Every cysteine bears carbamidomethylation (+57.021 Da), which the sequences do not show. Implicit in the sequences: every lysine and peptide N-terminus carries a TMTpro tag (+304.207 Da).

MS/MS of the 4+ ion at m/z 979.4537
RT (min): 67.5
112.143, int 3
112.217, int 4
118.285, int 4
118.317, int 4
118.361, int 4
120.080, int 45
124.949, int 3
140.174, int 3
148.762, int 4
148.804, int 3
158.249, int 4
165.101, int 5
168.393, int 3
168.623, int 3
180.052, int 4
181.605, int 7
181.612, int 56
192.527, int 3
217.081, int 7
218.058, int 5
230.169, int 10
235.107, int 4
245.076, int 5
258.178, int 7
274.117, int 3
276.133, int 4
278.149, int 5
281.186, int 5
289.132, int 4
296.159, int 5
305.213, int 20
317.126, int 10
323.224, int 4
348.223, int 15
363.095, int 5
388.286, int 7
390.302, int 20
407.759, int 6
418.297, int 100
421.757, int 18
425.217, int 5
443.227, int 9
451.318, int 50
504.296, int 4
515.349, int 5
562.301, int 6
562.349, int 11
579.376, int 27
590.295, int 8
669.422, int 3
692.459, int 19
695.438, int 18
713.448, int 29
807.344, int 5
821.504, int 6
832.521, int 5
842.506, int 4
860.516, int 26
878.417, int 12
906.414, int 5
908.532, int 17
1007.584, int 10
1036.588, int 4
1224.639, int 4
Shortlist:
#1 LPPTFFCGVCSDTDEDNGNGEDFQSELQK (confidence 0.90)
PTMs: only the fixed ones
Molecular formula: C155[13C]14H254N38[15N]4O60S2
Precursor error: -1.3 ppm
Matched intensity: 67%
Bonds covered: 12 of 28
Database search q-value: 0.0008
Order not shown by the fragments: P3-T4, C7-G8, V9-F23
Fragment assignments: 418.297 b1, 451.318 y1, 120.080 Imm-F, 713.448 b4, 579.376 y2, 860.516 b5, 305.213 intact tag, 390.302 a1, 692.459 y3, 695.438 b4-H2O, 908.532 y5, 562.349 y2-NH3, 1007.584 b6, 317.126 int(CGV), 443.227 int(PPTF), 590.295 int(PPTFF), 217.081 int(DT), 821.504 y4, 363.095 int(CSD), 832.521 a5, 278.149 int(PPT-H2O), 218.058 int(CG), 296.159 int(PPT), 515.349 b2, 245.076 int(DE), 276.133 int(FQ), 842.506 b5-H2O, 1036.588 y6, 1224.639 b8

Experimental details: The sample was prepared from Homo sapiens. Urea lysis, reduction and alkylation, chloroform-methanol precipitation, LysC/trypsin digestion, TMT labelling, basic pH reversed-phase fractionation (96 concatenated to 24, 12 analysed), LC-MS/MS on Orbitrap Eclipse. Sample conditions: material: Merkel cell carcinoma cells. The proteins underwent trypsin digestion. Recorded with HCD fragmentation (instrument: Orbitrap Eclipse).